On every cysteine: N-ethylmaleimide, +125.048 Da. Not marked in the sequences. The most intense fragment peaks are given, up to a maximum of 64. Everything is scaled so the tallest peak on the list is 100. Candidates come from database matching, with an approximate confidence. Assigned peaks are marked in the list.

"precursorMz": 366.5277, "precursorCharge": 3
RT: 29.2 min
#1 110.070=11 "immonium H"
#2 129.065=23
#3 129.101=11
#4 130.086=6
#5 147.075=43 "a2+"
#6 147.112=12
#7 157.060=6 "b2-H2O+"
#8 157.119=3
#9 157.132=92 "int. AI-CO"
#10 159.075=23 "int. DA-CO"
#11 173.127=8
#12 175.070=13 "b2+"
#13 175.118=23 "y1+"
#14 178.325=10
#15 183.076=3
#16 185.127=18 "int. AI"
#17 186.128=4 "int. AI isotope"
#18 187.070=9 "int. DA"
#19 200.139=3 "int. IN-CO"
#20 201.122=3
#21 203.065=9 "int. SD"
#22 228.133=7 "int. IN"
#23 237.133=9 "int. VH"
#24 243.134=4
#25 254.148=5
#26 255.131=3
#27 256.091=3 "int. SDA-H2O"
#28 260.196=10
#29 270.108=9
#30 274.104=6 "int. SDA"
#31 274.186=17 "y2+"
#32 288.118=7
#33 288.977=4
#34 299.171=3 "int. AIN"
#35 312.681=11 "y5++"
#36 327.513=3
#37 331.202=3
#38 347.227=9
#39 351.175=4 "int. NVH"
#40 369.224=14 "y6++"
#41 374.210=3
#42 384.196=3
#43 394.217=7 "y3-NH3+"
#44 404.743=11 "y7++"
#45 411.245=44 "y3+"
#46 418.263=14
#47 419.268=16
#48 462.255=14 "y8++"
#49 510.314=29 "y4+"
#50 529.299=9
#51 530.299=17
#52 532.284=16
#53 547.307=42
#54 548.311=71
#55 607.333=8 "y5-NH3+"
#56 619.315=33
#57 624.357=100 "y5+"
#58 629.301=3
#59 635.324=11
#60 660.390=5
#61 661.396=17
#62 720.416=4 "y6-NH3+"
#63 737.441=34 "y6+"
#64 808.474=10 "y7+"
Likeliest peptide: SSDAINVHVR
How sure: very strong, 99%
Modifications: none
Molecular formula: C45H76N16O16
Mass error: -1.1 ppm
Explained intensity: 60%
Cleavages seen: 8 of 9
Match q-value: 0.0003
Measured neutral mass: 1096.561 Da

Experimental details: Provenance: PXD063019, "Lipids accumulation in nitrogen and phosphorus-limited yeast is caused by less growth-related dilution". The study's record names Yarrowia lipolytica and Rhodotorula toruloides. Recorded for this sample: strain: IFO0880; material: cells; method: label-free data-dependent acquisition, Orbitrap Fusion Lumos. Proteins were digested with trypsin. Fragmentation type: HCD.